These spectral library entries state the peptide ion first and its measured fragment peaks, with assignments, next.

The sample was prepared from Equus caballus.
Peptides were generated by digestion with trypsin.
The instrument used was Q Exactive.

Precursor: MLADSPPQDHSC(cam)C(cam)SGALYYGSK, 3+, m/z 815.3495
• pico m/z 130.086, int. 5 [y1-17]
• pico m/z 133.043, int. 2 [imm(C(cam))]
• pico m/z 136.076, int. 12 [imm(Y)]
• pico m/z 143.118, int. 2
• pico m/z 147.113, int. 6 [y1]
• pico m/z 157.097, int. 5 [internal-SP-28]
• pico m/z 157.133, int. 4 [internal-LA-28]
• pico m/z 167.055, int. 3
• pico m/z 167.081, int. 2 [internal-SP-18]
• pico m/z 169.134, int. 3
• pico m/z 172.115, int. 42
• pico m/z 175.119, int. 2
• pico m/z 185.092, int. 4 [internal-SP]
• pico m/z 185.128, int. 4 [internal-LA]
• pico m/z 187.072, int. 3 [internal-AD]
• pico m/z 198.124, int. 2 [internal-PQ-28]
• pico m/z 203.066, int. 3 [internal-DS]
• pico m/z 216.135, int. 3 [y2-18]
• pico m/z 217.137, int. 100 [a2]
• pico m/z 219.132, int. 3
• pico m/z 225.043, int. 2
• pico m/z 226.119, int. 2 [internal-PQ]
• pico m/z 234.145, int. 8 [y2]
• pico m/z 239.095, int. 4
• pico m/z 245.132, int. 28 [b2]
• pico m/z 256.093, int. 3 [internal-ADS-18]
• pico m/z 264.134, int. 2
• pico m/z 274.103, int. 6 [internal-ADS]
• pico m/z 285.010, int. 4
• pico m/z 291.166, int. 20 [y3]
• pico m/z 299.062, int. 8
• pico m/z 299.139, int. 3 [internal-YY-28]
• pico m/z 300.156, int. 3 [internal-LAD]
• pico m/z 316.169, int. 6 [b3]
• pico m/z 323.171, int. 3 [internal-PPQ]
• pico m/z 327.134, int. 2 [internal-YY]
• pico m/z 341.146, int. 4 [internal-PQD]
• pico m/z 344.976, int. 2
• pico m/z 355.070, int. 8
• pico m/z 359.028, int. 2
• pico m/z 387.188, int. 2 [internal-LADS]
• pico m/z 431.195, int. 1 [b4]
• pico m/z 436.219, int. 2 [y4-18]
• pico m/z 438.198, int. 10 [internal-PPQD]
• pico m/z 454.229, int. 21 [y4]
• pico m/z 575.258, int. 2 [internal-PPQDH]
• pico m/z 599.225, int. 1
• pico m/z 617.293, int. 12 [y5]
• pico m/z 662.288, int. 2 [internal-PPQDHS]
• pico m/z 730.378, int. 4 [y6]
• pico m/z 801.415, int. 1 [y7]
• pico m/z 858.433, int. 2 [y8]
• pico m/z 945.465, int. 2 [y9]
• pico m/z 1100.392, int. 1
• pico m/z 1105.494, int. 1 [y10]
• pico m/z 1197.441, int. 2
• pico m/z 1265.525, int. 2 [y11]
• pico m/z 1310.520, int. 2
• pico m/z 1352.556, int. 4 [y12]
• pico m/z 1473.583, int. 2
• pico m/z 1489.621, int. 3 [y13]
• pico m/z 1604.641, int. 1 [y14]
• pico m/z 1829.757, int. 2 [y16]
• pico m/z 1927.819, int. 4
Conf.: firm

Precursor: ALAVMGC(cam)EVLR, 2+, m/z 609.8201
• pico m/z 130.086, int. 9
• pico m/z 136.076, int. 33
• pico m/z 141.102, int. 8
• pico m/z 143.118, int. 35
• pico m/z 147.113, int. 12
• pico m/z 149.045, int. 8
• pico m/z 155.118, int. 8
• pico m/z 156.077, int. 10
• pico m/z 157.134, int. 74 [a2]
• pico m/z 158.093, int. 7 [y1-17]
• pico m/z 166.086, int. 8
• pico m/z 167.056, int. 11
• pico m/z 169.097, int. 8
• pico m/z 171.113, int. 14
• pico m/z 173.129, int. 82
• pico m/z 175.119, int. 53 [y1]
• pico m/z 183.113, int. 7
• pico m/z 185.129, int. 94 [b2]
• pico m/z 195.113, int. 7
• pico m/z 201.124, int. 33
• pico m/z 203.139, int. 25
• pico m/z 209.129, int. 9
• pico m/z 221.084, int. 9
• pico m/z 221.319, int. 7
• pico m/z 225.043, int. 7
• pico m/z 233.165, int. 13
• pico m/z 237.123, int. 7
• pico m/z 239.095, int. 39
• pico m/z 254.150, int. 10
• pico m/z 256.166, int. 62 [b3]
• pico m/z 285.010, int. 38
• pico m/z 288.203, int. 8 [y2]
• pico m/z 294.182, int. 7
• pico m/z 299.062, int. 39
• pico m/z 327.239, int. 8
• pico m/z 344.976, int. 7
• pico m/z 355.070, int. 100
• pico m/z 365.183, int. 8
• pico m/z 366.204, int. 13
• pico m/z 367.206, int. 18
• pico m/z 373.080, int. 8
• pico m/z 387.271, int. 8 [y3]
• pico m/z 415.036, int. 7
• pico m/z 418.994, int. 14
• pico m/z 419.242, int. 6
• pico m/z 436.218, int. 7
• pico m/z 515.283, int. 7
• pico m/z 548.288, int. 12
• pico m/z 579.281, int. 7
• pico m/z 599.387, int. 14
• pico m/z 647.356, int. 12
• pico m/z 676.343, int. 8 [y5]
• pico m/z 728.429, int. 8
• pico m/z 733.366, int. 53 [y6]
• pico m/z 751.408, int. 10
• pico m/z 758.390, int. 7
• pico m/z 775.412, int. 9
• pico m/z 864.408, int. 61 [y7]
• pico m/z 890.441, int. 18
• pico m/z 919.500, int. 19
• pico m/z 958.484, int. 9
• pico m/z 963.480, int. 21 [y8]
• pico m/z 1019.484, int. 19
• pico m/z 1034.512, int. 27 [y9]
Conf.: firm